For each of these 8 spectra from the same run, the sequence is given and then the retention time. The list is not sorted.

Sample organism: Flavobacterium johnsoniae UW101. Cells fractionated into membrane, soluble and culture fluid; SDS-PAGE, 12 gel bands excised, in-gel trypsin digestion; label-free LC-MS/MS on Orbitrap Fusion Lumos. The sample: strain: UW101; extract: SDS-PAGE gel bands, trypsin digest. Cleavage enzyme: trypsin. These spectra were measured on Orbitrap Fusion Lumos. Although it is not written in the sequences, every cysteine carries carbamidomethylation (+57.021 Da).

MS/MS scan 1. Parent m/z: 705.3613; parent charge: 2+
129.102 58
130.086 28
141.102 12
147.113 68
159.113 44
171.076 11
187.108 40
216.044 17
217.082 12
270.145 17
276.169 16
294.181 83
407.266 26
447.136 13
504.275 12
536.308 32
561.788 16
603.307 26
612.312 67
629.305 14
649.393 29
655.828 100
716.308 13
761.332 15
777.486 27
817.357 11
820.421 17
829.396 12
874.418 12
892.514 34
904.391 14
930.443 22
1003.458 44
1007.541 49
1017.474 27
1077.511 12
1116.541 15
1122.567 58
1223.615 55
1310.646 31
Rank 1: VSTDDDKIEIFK
Match confidence: near certain
Peak annotations:
y1: 147.113
y2: 294.181
y3: 407.266
y4: 536.308
y5: 649.393
y6: 777.486
y7: 892.514
y8: 1007.541
y8++: 504.275
y9: 1122.567
y9++: 561.788
y10: 1223.615
y10++: 612.312
y11: 1310.646
y11++: 655.828
b2: 187.108
b7: 761.332
b8: 874.418
b9: 1003.458
b10: 1116.541
y1-H2O: 129.102
y1-NH3: 130.086
y2-H2O: 276.169
y10-H2O++: 603.307
b3-H2O: 270.145
a2: 159.113
int TD: 217.082
int TDDD: 447.136
RT: 29.7 min

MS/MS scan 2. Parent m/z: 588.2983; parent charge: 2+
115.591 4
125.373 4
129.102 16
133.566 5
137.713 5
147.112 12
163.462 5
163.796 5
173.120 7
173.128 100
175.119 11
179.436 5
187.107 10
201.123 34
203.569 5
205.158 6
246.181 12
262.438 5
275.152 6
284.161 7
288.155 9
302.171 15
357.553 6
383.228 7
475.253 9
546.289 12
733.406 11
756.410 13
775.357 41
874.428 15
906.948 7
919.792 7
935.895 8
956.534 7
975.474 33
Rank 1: SLTVNDANDVK
Match confidence: near certain
Peak annotations:
y1: 147.112
y2: 246.181
y4: 475.253
y5: 546.289
y7: 775.357
y8: 874.428
y9: 975.474
b2: 201.123
b3: 302.171
y1-H2O: 129.102
b3-H2O: 284.161
b4-H2O: 383.228
a2: 173.128
RT: 23.4 min

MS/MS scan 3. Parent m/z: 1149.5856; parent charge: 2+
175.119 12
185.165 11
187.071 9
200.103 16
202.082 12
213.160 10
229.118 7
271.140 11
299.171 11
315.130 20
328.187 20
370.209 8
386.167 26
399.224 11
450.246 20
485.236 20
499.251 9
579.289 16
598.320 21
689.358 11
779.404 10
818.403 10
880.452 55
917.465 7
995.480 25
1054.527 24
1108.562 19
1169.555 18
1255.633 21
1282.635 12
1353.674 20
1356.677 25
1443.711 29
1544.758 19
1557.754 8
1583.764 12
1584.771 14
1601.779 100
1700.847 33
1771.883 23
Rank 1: VLDAQAVGTSTFLDTTVEFQR
Match confidence: near certain
Peak annotations:
y1: 175.119
y3: 450.246
y4: 579.289
y6: 779.404
y7: 880.452
y8: 995.480
y9: 1108.562
y10: 1255.633
y11: 1356.677
y12: 1443.711
y13: 1544.758
y14: 1601.779
y15: 1700.847
y16: 1771.883
b2: 213.160
b3: 328.187
b4: 399.224
b6: 598.320
y14-H2O: 1583.764
a2: 185.165
int DA: 187.071
int AQ: 200.103
int LD: 229.118
int AQA: 271.140
int QAV: 299.171
int DAQ: 315.130
int AQAV: 370.209
int DAQA: 386.167
y14-H2O M+1: 1584.771
Likely also present: SNITGDMNIAIDHVEGELTNR [z=2] - b2 202.082, y6 689.358, y7 818.403, y8 917.465, y9 1054.527, y10 1169.555, y11 1282.635, y12 1353.674
RT: 43.5 min

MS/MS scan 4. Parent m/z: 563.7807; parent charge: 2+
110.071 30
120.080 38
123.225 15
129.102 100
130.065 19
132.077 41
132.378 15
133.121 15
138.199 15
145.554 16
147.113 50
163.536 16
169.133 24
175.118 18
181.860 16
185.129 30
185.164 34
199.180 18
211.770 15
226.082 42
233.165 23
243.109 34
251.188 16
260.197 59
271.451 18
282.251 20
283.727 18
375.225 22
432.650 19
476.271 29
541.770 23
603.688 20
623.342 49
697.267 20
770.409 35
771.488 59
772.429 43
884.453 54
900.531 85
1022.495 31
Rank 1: NQNFFTDLK
Match confidence: near certain
Peak annotations:
y1: 147.113
y2: 260.197
y3: 375.225
y4: 476.271
y5: 623.342
y6: 770.409
y7: 884.453
b2: 243.109
y1-H2O: 129.102
b2-NH3: 226.082
imm F: 120.080
RT: 33.4 min

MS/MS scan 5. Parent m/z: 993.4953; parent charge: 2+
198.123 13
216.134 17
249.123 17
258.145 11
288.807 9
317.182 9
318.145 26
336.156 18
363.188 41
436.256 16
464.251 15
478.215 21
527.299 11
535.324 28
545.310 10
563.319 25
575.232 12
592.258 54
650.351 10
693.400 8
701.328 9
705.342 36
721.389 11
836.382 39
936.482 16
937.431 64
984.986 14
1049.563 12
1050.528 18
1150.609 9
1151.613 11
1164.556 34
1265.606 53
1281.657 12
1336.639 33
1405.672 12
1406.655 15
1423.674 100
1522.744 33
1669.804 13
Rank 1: KSTFVSATNITMLNDSEK
Match confidence: near certain
Peak annotations:
y3: 363.188
y4: 478.215
y5: 592.258
y6: 705.342
y7: 836.382
y8: 937.431
y10: 1164.556
y11: 1265.606
y12: 1336.639
y13: 1423.674
y14: 1522.744
y15: 1669.804
b2: 216.134
b3: 317.182
b4: 464.251
b5: 563.319
b6: 650.351
b7: 721.389
b9: 936.482
b10: 1049.563
b11: 1150.609
b12: 1281.657
y2-H2O: 258.145
y5-NH3: 575.232
y13-H2O: 1405.672
y13-NH3: 1406.655
b2-H2O: 198.123
b5-H2O: 545.310
a4: 436.256
a5: 535.324
precursor-NH3++: 984.986
int TF: 249.123
int STF-H2O: 318.145
int STF: 336.156
b11 M+1: 1151.613
RT: 31.8 min

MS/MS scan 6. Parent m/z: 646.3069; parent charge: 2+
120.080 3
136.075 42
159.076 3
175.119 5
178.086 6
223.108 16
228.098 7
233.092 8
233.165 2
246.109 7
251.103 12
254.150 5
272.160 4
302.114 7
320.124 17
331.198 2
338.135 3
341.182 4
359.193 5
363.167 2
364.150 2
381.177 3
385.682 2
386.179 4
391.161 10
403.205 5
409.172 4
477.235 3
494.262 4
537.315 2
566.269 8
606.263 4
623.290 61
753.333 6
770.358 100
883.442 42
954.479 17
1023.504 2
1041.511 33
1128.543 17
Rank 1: YSSALFGYNNR
Match confidence: near certain
Peak annotations:
y1: 175.119
y3: 403.205
y4: 566.269
y5: 623.290
y6: 770.358
y6++: 385.682
y7: 883.442
y8: 954.479
y9: 1041.511
y10: 1128.543
b2: 251.103
b3: 338.135
b4: 409.172
y3-NH3: 386.179
y5-NH3: 606.263
y6-NH3: 753.333
y9-H2O: 1023.504
b2-H2O: 233.092
b3-H2O: 320.124
b4-H2O: 391.161
a2: 223.108
a4: 381.177
int SA: 159.076
int SSA-H2O: 228.098
int SSA: 246.109
int SAL-H2O: 254.150
int SAL: 272.160
int SSAL: 359.193
imm F: 120.080
imm Y: 136.075
RT: 30.8 min

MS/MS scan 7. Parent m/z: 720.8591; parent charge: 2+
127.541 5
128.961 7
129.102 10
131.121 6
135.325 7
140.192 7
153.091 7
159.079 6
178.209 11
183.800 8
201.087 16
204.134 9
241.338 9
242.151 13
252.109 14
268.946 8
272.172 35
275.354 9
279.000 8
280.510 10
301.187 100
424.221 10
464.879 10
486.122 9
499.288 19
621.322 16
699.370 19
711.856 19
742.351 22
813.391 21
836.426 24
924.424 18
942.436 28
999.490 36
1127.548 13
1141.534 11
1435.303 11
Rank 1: EALQYHAEPTPGK
Match confidence: near certain
Peak annotations:
y2: 204.134
y3: 301.187
y5: 499.288
y7: 699.370
y8: 836.426
y9: 999.490
y10: 1127.548
b2: 201.087
b6: 742.351
b7: 813.391
b8: 942.436
y1-H2O: 129.102
b4-H2O: 424.221
b8-H2O: 924.424
precursor-H2O++: 711.856
int LQ: 242.151
RT: 22.1 min

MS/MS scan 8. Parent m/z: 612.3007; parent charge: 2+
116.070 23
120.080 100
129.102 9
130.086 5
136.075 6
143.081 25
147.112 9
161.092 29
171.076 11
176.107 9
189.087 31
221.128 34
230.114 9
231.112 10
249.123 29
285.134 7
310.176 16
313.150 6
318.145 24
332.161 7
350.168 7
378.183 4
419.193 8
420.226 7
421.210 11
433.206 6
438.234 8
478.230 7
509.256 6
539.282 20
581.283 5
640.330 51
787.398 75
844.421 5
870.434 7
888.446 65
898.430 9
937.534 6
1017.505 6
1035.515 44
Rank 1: STFTFTTQYK
Match confidence: near certain
Peak annotations:
y1: 147.112
y2: 310.176
y3: 438.234
y4: 539.282
y5: 640.330
y6: 787.398
y7: 888.446
y8: 1035.515
b2: 189.087
y1-H2O: 129.102
y1-NH3: 130.086
y3-H2O: 420.226
y3-NH3: 421.210
y7-H2O: 870.434
y8-H2O: 1017.505
y8-H2O++: 509.256
b2-H2O: 171.076
b3-H2O: 318.145
b4-H2O: 419.193
a2: 161.092
int TF-CO: 221.128
int TQ: 230.114
int TF-H2O: 231.112
int TF: 249.123
int TFT-H2O: 332.161
int TFT: 350.168
int FTTQ: 478.230
imm F: 120.080
imm Y: 136.075
RT: 31.1 min